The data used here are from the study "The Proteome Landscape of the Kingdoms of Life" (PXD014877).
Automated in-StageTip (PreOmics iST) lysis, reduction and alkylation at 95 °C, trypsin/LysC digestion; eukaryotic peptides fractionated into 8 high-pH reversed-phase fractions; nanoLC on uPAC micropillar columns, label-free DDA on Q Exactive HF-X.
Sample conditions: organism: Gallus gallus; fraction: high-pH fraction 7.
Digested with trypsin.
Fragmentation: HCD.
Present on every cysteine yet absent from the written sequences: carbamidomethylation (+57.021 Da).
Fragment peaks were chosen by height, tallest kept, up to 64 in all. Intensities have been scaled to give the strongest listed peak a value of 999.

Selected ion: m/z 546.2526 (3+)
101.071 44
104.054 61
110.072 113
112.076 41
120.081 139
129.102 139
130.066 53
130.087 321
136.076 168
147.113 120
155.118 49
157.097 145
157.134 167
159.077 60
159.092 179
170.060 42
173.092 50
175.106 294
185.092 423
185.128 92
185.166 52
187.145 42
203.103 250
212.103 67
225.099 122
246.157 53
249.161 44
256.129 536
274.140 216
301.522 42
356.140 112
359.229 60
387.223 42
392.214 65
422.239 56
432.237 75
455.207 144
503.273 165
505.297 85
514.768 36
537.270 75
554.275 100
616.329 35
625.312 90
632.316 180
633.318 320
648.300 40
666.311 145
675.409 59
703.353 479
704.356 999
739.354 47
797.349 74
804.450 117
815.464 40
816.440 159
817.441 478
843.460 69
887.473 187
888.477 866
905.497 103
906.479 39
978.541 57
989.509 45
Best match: SHMVVANTMEDFQK (75%); AHM[Oxidation]VVANTMEDFQK (25%)
Assigned peaks, assuming the first: 101.071 is imm Q, 104.054 is imm M, 110.072 is imm H, 120.081 is imm F, 129.102 is y1-18, 130.087 is y1-17, 147.113 is y1, 225.099 is b2, 356.140 is b3, 422.239 is y3, 455.207 is b4, 537.270 is y4, 554.275 is b5, 625.312 is b6, 648.300 is y5-18, 666.311 is y5, 739.354 is b7, 797.349 is y6